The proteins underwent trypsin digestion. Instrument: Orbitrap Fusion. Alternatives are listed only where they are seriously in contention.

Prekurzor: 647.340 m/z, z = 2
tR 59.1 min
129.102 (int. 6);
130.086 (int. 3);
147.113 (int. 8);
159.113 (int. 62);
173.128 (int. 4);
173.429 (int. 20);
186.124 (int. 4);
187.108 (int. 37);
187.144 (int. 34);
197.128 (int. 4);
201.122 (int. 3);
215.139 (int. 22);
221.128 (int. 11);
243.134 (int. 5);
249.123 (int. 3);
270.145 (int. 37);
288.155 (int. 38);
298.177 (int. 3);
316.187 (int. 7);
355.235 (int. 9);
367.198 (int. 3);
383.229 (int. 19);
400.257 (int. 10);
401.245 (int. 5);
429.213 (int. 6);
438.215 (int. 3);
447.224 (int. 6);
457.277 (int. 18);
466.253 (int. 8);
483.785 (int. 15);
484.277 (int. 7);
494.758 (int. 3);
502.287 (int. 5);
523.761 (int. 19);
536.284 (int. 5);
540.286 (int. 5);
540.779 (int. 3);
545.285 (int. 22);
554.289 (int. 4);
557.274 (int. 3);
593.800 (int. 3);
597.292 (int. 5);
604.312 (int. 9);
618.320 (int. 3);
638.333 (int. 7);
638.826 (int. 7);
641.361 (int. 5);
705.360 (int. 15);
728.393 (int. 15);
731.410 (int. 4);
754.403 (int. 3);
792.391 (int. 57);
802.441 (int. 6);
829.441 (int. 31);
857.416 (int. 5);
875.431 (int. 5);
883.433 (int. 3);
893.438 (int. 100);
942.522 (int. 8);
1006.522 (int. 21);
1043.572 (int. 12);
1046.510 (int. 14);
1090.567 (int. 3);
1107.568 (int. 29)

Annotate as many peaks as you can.
y1 (147.113) | y4 (400.257) | y5 (457.277) | y6 (604.312) | y7 (705.360) | y8 (792.391) | y9 (893.438) | y9(2+) (447.224) | y10 (1006.522) | y11 (1107.568) | y11(2+) (554.289) | b2 (187.108) | b3 (288.155) | b5 (502.287) | y1-H2O (129.102) | y1-NH3 (130.086) | y7-CH4SO (641.361) | y8-CH4SO (728.393) | y9-CH4SO (829.441) | y9-H2O (875.431) | y9-H2O(2+) (438.215) | y10-CH4SO (942.522) | y10-H2O(2+) (494.758) | y11-CH4SO (1043.572) | y11-H2O(2+) (545.285) | b3-H2O (270.145) | b4-H2O (383.229) | b5-H2O (484.277) | a2 (159.113) | p-H2O(2+) (638.333) | p-NH3(2+) (638.826) | VT-CO internal (173.128) | TL-CO internal (187.144) | TL-H2O internal (197.128) | VT internal (201.122) | TL internal (215.139) | TLT-H2O internal (298.177) | TLT internal (316.187)

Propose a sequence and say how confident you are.
#1 SVTLTSTM[Oxidation]GPGVK [0.99]

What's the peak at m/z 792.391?
m/z 792.391, ion y8, the last 8 residues (STMGPGVK), charge 1+.

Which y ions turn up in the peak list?
y1, y4, y5, y6, y7, y8, y9, y10 and y11.

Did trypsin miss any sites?
Missed cleavages: none.